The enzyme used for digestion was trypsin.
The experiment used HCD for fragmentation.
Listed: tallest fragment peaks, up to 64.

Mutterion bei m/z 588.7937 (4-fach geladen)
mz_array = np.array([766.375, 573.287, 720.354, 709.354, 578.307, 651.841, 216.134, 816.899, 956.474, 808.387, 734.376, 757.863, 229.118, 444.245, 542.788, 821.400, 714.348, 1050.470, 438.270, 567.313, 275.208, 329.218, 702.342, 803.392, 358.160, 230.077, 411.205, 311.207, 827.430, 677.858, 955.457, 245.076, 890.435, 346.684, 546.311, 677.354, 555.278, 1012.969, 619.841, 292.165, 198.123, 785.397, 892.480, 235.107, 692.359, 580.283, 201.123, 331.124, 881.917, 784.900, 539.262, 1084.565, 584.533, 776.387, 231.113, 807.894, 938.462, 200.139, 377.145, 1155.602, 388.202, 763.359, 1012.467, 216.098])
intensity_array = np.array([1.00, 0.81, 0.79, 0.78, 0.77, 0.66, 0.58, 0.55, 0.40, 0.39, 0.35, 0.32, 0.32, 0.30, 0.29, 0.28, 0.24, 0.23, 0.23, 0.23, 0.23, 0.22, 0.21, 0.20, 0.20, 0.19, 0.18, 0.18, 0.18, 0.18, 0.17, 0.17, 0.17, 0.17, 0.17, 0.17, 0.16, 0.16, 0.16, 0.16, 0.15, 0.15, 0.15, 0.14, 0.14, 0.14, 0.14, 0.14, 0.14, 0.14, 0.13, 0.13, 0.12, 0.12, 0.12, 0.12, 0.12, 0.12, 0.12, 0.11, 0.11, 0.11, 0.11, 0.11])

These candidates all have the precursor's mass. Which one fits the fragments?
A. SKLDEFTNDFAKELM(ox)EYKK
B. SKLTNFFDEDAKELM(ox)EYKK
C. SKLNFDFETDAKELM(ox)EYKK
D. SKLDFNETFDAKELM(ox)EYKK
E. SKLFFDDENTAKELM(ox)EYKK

(A)

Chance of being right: 99%
Labelled peaks:
198.12 b2-H2O
200.14 internal AK
201.12 internal LD-CO
216.10 internal TN
216.13 b2
229.12 internal LD
230.08 internal ND
245.08 internal DE
275.21 y2
292.17 internal YK
311.21 b3-H2O
329.22 b3
331.12 internal TND
358.16 internal LDE
377.15 internal NDF
411.21 b7^2
438.27 y3
444.25 b4
542.79 y8^2
546.31 y9-CH4SO^2
555.28 b5-H2O
567.31 y4
573.29 b5
578.31 y9^2
584.53 prec-NH3^4
619.84 y10-CH4SO^2
651.84 y10^2
677.35 y11-CH4SO^2
677.86 y11-CH4SO^2 isotope
692.36 a6
702.34 b6-H2O
709.35 y11^2
714.35 y5
720.35 b6
734.38 y12-CH4SO^2
757.86 y12-NH3^2
763.36 b13^2
766.38 y12^2
784.90 y13-CH4SO^2
785.40 y13-CH4SO^2 isotope
803.39 b7-H2O
807.89 y13-H2O^2
808.39 y13-NH3^2
816.90 y13^2
821.40 b7
827.43 y6
881.92 y14-NH3^2
890.44 y14^2
892.48 y7-CH4SO
938.46 y7-H2O
956.47 y7
1012.47 y16^2
1012.97 y16^2 isotope
1050.47 b9
1084.57 y8
1155.60 y9